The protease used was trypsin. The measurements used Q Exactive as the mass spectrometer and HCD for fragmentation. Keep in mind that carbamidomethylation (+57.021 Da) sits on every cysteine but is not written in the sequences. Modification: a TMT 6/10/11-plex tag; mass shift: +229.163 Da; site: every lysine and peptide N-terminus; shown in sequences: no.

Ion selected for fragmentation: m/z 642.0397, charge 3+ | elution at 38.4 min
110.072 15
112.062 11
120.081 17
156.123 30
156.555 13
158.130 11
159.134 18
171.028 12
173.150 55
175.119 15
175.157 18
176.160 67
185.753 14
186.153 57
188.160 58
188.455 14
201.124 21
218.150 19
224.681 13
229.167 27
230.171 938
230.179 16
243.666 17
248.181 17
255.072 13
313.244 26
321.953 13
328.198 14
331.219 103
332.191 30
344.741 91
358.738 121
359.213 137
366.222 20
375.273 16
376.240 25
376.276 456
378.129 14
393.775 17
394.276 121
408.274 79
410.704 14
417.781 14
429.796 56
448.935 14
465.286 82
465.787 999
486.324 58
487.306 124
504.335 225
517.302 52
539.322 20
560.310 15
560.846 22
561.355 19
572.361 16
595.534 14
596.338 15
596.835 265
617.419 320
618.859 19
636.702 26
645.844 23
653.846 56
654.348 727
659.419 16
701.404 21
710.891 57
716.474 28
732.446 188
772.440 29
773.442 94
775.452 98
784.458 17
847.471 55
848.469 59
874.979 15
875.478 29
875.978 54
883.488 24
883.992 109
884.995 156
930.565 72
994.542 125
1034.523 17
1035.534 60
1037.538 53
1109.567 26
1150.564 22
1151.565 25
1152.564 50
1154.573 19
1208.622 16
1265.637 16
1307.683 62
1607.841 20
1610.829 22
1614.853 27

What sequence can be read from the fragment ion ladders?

Converting the precursor at m/z 642.0397 (3+) to neutral mass gives 1923.097 Da.

y series | from C-terminus | start H2O + H+ (19.018):
y1 376.276: +357.258 = K(+229.16)
y2 504.335: +128.059 = Q
y3 617.419: +113.084 = L/I
y4 732.446: +115.027 = D
y5 847.471: +115.025 = D
y6 994.542: +147.071 = F
y7 1109.567: +115.025 = D
Taking the last y ion from MH+ leaves 814.54 = unidentified residues

b fragments, read from the N-terminus, starting with one proton (1.007):
b1 359.213: +358.206 = E with the terminal +229.16
b2 716.474: +357.261 = K(+229.16)
b4 930.565: +214.091 = a gap (could be D + V, in either order)
b 1307.683: +377.118 = unidentified residues
End of the b ladder to MH+ - H2O: 598.41 = unidentified residues

Given the precursor mass, the b ion at 716.474 and the y ion at 1109.567 break bonds that are 99.07 apart: V

matched_peptide = EKVDFDDIQK; calculated_mass = 1923.092 Da. The steps do not tell L from I, so the letters chosen there are not shown by the ladders.

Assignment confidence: near certain
Peak annotations: 120.081 = imm F, 230.171 = tag ion, 331.219 = a1+, 358.738 = b2++, 359.213 = b1+, 376.276 = y1+, 378.129 = internal DFD, 408.274 = b3++, 465.787 = b4++, 486.324 = y2-H2O+, 487.306 = y2-NH3+, 504.335 = y2+, 539.322 = b5++, 572.361 = internal KVD, 596.835 = b6++, 617.419 = y3+, 654.348 = b7++, 710.891 = b8++, 716.474 = b2+, 732.446 = y4+, 847.471 = y5+, 848.469 = y5+ M+1, 930.565 = b4+, 994.542 = y6+, 1109.567 = y7+, 1307.683 = b7+